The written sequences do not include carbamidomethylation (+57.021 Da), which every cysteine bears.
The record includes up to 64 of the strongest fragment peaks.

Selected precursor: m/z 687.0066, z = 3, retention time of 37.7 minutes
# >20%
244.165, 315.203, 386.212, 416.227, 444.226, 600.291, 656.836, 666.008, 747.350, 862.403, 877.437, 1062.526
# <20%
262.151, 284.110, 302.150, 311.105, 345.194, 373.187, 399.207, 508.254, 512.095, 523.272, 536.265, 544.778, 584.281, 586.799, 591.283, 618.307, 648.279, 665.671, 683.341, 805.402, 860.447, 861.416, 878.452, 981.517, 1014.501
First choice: SDLYRLEHGQLVM[Oxidation]DPNR
Reliability: highly likely
Alternative assignments: none
PTMs: oxidation on M13
Elemental formula: C87H139N27O29S
Calculated mass: 2057.9953 Da
Intensity explained: 40%
From protein: UTP--glucose-1-phosphate uridylyltransferase (ASPBRDRAFT_59659, A0A1L9U4G0)
Protein positions: 420-436
Taxon: Aspergillus brasiliensis
Order taken from the database: S1-E7, M13-D14, P15-R17
Interpreted peaks: y3 at 386.212 | b9^2 at 536.265 | y5-CH4SO at 584.281 | b10-H2O^2 at 591.283 | b10^2 at 600.291 | y5 at 648.279 | b11^2 at 656.836 | prec-CH4SO^3 at 665.671 | prec-CH4SO^3 isotope at 666.008 | y6 at 747.350 | b7 at 877.437 | y9-CH4SO at 981.517 | b8 at 1014.501

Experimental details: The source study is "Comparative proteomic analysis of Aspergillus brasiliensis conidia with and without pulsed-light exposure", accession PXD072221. The biological material was derived from Aspergillus brasiliensis CBS 101740. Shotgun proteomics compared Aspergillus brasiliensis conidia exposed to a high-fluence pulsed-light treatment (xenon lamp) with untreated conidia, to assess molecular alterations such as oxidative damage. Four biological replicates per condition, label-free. Experimental condition: strain: CBS 101740; material: conidia; treatment: untreated control; dose: 0 J/cm2. The enzyme used for digestion was trypsin. MS/MS acquired on Q Exactive HF.